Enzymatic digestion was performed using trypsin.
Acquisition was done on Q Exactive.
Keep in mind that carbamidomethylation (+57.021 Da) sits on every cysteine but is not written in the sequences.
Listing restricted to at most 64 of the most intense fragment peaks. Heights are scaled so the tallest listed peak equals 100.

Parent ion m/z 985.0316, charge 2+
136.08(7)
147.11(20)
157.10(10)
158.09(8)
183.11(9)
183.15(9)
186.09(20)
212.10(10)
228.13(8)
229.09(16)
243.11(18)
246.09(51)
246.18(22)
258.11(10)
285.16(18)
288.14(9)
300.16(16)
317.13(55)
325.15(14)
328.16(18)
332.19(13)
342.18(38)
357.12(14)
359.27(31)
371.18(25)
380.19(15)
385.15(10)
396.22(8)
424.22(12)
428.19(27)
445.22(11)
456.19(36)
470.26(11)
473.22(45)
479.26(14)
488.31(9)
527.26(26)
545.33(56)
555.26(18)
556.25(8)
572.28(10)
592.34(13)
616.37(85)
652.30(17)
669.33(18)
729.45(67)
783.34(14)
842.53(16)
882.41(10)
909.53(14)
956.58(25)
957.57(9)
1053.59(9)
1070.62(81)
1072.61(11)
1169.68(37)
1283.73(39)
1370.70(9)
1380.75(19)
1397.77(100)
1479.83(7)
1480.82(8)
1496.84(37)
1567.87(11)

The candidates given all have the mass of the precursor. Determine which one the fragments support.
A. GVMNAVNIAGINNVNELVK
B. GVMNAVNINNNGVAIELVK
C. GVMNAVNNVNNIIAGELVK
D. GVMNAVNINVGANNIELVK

C = GVMNAVNNVNNIIAGELVK.

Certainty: 0.99
Peak annotations:
y1	147.11
b2	157.10
int(NA-28)	158.09
int(NA)	186.09
int(NI)	228.13
int(NN)	229.09
int(MN)	246.09
y2	246.18
int(AGE)	258.11
int(NAV)	285.16
b3	288.14
int(GEL)	300.16
int(MNA)	317.13
int(VNN)	328.16
int(NNI)	342.18
y3	359.27
b4-17	385.15
a5	445.22
b5-17	456.19
b5	473.22
y4	488.31
y5	545.33
b6-17	555.26
b6	572.28
y6	616.37
y7	729.45
b8-17	783.34
y8	842.53
b9-17	882.41
y9	956.58
y10-17	1053.59
y10	1070.62
y11	1169.68
y12	1283.73
y13-17	1380.75
y13	1397.77
y14-17	1479.83
y14-17 iso1	1480.82
y14	1496.84
y15	1567.87
Probably mixed in: VNGKEFTFTNCDGNPNSYFAVLFNAK, 3+, precursor 985.46. Ions: y3 332.19, y4 479.26, y5 592.34, y12 1370.70